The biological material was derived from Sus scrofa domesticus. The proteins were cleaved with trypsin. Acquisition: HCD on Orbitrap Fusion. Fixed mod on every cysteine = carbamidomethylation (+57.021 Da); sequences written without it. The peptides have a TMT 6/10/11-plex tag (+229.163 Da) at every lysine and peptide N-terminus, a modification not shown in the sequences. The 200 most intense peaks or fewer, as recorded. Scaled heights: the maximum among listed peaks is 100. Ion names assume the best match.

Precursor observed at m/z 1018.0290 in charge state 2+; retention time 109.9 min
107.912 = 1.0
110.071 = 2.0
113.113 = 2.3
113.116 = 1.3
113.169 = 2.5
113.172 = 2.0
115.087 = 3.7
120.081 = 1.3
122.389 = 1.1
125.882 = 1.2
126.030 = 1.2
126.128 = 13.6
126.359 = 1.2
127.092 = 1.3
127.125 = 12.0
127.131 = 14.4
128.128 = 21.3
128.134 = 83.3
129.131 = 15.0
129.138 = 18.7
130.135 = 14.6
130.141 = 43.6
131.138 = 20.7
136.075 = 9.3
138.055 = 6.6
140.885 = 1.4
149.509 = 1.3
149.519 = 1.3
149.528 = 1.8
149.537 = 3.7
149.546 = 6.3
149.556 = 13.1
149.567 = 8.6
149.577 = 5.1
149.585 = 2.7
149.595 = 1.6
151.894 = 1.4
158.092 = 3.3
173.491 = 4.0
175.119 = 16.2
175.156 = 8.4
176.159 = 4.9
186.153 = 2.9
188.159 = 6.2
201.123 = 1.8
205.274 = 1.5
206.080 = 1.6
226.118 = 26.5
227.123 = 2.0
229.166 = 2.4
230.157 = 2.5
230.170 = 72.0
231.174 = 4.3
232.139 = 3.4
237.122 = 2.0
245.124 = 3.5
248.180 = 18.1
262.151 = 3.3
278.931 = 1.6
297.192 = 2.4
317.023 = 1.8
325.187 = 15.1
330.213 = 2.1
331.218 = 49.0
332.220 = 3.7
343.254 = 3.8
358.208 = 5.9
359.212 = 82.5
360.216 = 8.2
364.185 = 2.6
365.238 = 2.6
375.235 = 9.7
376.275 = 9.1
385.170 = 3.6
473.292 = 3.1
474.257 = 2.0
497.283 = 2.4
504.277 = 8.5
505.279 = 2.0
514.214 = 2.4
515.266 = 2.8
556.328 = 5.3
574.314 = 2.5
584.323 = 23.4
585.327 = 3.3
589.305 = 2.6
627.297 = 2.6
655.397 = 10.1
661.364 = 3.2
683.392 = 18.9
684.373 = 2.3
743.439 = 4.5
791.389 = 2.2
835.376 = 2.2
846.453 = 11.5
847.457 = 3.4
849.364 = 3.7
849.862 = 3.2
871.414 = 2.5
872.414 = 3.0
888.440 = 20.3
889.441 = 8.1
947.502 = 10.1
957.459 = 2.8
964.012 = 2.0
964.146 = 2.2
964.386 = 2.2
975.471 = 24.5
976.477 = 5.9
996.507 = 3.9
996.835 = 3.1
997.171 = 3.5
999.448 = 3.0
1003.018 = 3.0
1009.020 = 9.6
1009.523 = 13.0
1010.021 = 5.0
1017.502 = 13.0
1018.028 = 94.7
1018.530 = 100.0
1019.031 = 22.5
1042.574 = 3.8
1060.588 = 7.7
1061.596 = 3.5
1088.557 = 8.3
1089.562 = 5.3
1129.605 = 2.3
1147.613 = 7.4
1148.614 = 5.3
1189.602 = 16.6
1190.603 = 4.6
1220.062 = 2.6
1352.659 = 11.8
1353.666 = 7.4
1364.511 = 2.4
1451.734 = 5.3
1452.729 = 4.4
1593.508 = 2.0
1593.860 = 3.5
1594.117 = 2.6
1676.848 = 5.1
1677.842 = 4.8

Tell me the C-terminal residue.
Residue: arginine (R).

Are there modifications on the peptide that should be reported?
None.

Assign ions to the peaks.
175.12 (y1) | 262.15 (y2) | 375.24 (y3) | 504.28 (y4) | 791.39 (y7) | 888.44 (y8) | 975.47 (y9) | 1088.56 (y10) | 1189.60 (y11) | 1352.66 (y12) | 1451.73 (y13) | 1676.85 (y15) | 359.21 (b1) | 584.32 (b3) | 683.39 (b4) | 846.45 (b5) | 947.50 (b6) | 1060.59 (b7) | 1147.61 (b8) | 158.09 (y1-NH3) | 245.12 (y2-NH3) | 358.21 (y3-NH3) | 871.41 (y8-NH3) | 957.46 (y9-H2O) | 1042.57 (b7-H2O) | 1129.61 (b8-H2O) | 331.22 (a1) | 556.33 (a3) | 655.40 (a4) | 1009.02 (precursor-H2O++) | 1009.52 (precursor-NH3++) | 1018.03 (precursor++) | 201.12 (int LS) | 226.12 (int PQ) | 325.19 (int PQV) | 364.19 (int VYT) | 385.17 (int PSAE) | 514.21 (int PSAEE) | 627.30 (int PSAEEL) | 136.08 (imm Y) | 230.17 (whole tag) | 126.13 (reporter) | 127.13 (reporter) | 127.13 (reporter) | 128.13 (reporter) | 128.13 (reporter) | 129.13 (reporter) | 129.14 (reporter) | 130.14 (reporter) | 130.14 (reporter) | 131.14 (reporter) | 227.12 (int PQ M+1) | 231.17 (whole tag M+1) | 332.22 (a1 M+1) | 360.22 (b1 M+1) | 505.28 (y4 M+1) | 585.33 (b3 M+1) | 847.46 (b5 M+1) | 889.44 (y8 M+1) | 976.48 (y9 M+1) | 1010.02 (precursor-NH3++ M+1) | 1018.53 (precursor++ M+1) | 1019.03 (precursor++ M+2) | 1061.60 (b7 M+1) | 1089.56 (y10 M+1) | 1148.61 (b8 M+1) | 1190.60 (y11 M+1) | 1353.67 (y12 M+1) | 1452.73 (y13 M+1) | 1677.84 (y15 M+1)

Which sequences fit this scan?
EPQVYTLSPSAEELSR - confident

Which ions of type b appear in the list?
b1, b3, b4, b5, b6, b7 and b8.

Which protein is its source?
Ig-like domain-containing protein (A0A8D0T8I9), residues 393 to 408 (not unique: other genes encoding it, 5).

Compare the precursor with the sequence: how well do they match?
-1.9 ppm, based on a calculated m/z of 1018.0309.

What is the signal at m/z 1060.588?
m/z 1060.588 is due to b7, that is, the first 7 residues (EPQVYTL), charge 1+.